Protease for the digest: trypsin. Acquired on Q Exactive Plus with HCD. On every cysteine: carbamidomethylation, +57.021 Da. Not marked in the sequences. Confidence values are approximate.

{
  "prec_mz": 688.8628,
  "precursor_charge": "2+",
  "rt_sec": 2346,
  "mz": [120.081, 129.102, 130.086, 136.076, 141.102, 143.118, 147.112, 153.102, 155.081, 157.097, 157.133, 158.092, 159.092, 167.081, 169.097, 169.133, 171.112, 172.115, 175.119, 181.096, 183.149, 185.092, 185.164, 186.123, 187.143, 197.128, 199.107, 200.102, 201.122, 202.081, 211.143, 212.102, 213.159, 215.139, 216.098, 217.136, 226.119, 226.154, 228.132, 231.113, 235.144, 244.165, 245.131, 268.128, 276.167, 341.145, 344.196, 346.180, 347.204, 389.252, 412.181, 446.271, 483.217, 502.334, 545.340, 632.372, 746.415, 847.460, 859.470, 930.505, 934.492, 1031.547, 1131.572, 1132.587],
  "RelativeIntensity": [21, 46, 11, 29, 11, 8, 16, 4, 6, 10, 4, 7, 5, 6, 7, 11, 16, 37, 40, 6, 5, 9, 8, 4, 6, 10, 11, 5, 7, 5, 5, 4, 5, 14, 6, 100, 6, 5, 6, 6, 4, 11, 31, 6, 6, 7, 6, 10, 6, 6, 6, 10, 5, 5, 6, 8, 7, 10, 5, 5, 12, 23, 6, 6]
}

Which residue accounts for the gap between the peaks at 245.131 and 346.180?
Peak-to-peak difference 101.049; matches threonine (T), residue mass 101.048.

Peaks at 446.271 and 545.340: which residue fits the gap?
The match is valine (V): gap 99.069, residue mass 99.068.

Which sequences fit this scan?
MITPSTNSVVTAR
Confidence: 0.99

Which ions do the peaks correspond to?
ion	m/z
y1-NH3	158.092
y1	175.119
a2	217.136
b2	245.131
b3	346.180
y3	347.204
y4	446.271
y5	545.340
y6	632.372
y7	746.415
y8	847.460
y9	934.492
y10	1031.547
b11	1131.572
y11	1132.587

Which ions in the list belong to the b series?
b2, b3 and b11.

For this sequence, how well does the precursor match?
The error is -1.4 ppm, given a calculated m/z of 688.8638.